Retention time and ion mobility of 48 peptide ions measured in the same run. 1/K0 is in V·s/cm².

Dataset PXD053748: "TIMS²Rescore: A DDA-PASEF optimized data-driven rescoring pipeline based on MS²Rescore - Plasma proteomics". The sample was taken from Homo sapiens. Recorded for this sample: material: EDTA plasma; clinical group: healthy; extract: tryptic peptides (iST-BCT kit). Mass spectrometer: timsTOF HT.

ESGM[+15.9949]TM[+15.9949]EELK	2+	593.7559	9.2	0.897
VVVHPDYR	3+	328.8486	14.4	0.752
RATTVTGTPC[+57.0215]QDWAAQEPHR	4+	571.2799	27.6	0.869
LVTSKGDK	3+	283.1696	2.7	0.653
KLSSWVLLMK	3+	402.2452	49.4	0.732
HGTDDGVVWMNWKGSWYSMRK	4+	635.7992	48.5	0.913
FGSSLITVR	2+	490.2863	43.8	0.846
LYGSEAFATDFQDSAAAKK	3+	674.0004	45.7	0.913
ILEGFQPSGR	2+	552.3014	35.7	0.905
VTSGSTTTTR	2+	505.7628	4.0	0.824
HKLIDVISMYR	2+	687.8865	46.8	1.002
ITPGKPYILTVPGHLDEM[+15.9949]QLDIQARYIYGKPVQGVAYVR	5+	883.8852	49.9	1.114
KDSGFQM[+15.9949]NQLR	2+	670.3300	13.8	0.966
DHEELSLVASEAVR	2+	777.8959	44.6	1.033
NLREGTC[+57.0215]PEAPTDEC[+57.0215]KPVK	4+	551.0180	18.5	0.835
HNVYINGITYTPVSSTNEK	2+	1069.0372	42.8	1.200
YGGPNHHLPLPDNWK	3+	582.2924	40.2	0.789
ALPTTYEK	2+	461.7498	19.3	0.804
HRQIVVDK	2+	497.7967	6.4	0.815
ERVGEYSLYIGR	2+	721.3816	41.4	0.994
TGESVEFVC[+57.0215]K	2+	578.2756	28.8	0.879
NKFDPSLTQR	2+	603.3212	21.4	0.902
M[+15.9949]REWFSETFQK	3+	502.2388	42.7	0.791
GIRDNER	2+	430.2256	2.6	0.784
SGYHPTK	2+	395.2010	2.6	0.750
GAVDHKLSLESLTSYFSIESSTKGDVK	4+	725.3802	50.8	1.015
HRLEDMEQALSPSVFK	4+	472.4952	47.4	0.792
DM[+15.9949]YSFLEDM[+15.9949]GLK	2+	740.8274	48.5	1.022
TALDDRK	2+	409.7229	5.5	0.770
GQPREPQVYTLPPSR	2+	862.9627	32.5	1.094
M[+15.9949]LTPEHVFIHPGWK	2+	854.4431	45.4	1.128
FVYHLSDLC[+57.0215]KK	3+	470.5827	35.2	0.763
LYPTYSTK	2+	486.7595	21.2	0.825
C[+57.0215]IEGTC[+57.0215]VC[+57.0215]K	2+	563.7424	13.5	0.863
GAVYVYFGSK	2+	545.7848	43.5	0.892
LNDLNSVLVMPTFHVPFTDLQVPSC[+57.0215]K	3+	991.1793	52.0	1.065
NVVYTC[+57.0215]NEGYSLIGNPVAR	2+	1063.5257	48.5	1.198
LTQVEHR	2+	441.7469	5.9	0.805
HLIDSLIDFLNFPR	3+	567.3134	52.5	0.868
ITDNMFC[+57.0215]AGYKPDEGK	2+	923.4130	37.5	1.087
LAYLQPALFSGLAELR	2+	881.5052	52.2	1.147
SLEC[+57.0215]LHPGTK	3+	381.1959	16.7	0.732
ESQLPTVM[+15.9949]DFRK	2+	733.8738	36.7	1.001
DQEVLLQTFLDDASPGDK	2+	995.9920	51.9	1.170
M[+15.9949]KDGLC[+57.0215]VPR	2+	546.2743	18.0	0.869
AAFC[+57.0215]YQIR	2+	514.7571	36.7	0.854
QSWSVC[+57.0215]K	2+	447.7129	17.8	0.807
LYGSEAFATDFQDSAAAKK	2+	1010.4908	45.7	1.236